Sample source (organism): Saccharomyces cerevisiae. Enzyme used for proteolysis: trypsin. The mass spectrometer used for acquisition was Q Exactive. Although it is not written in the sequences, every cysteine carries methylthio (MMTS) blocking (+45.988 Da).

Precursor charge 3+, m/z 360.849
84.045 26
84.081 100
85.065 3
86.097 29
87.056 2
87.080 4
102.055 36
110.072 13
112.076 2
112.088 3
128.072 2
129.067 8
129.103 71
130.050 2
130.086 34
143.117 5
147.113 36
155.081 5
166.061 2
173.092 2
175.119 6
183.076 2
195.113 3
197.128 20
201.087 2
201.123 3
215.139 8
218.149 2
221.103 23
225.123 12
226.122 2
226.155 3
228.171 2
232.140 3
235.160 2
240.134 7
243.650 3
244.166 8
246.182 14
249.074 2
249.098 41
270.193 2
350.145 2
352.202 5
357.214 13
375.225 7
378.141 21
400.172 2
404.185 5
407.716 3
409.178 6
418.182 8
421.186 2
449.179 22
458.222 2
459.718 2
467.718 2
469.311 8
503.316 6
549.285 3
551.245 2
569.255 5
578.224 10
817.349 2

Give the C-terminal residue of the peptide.
K (lysine).

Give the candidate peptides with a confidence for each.
[-17.0265]-QHEAEKEVK 99%

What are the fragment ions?
  147.11 y1
  246.18 y2
  375.23 y3
  503.32 y4
  352.20 y6^2
  249.10 b2
  378.14 b3
  449.18 b4
  578.22 b5
  418.18 b7^2
  467.72 b8^2
  129.10 y1-H2O
  130.09 y1-NH3
  228.17 y2-H2O
  357.21 y3-H2O
  243.65 y4-NH3^2
  407.72 y7-H2O^2
  817.35 b7-H2O
  409.18 b7-H2O^2
  84.05 a1
  221.10 a2
  350.15 a3
  421.19 a4
  173.09 EA-CO internal
  183.08 EA-H2O internal
  201.09 EA internal
  458.22 EAEK internal
  84.08 K-NH3 immonium
  102.06 E immonium
  110.07 H immonium

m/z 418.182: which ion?
m/z 418.182 is assigned as b7^2, that is, the first 7 residues (QHEAEKE), charge 2+.

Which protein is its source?
Cell division control protein 48 (CDC48, P25694), residues 718 to 726.

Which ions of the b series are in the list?
b2, b3, b4, b5, b7 and b8.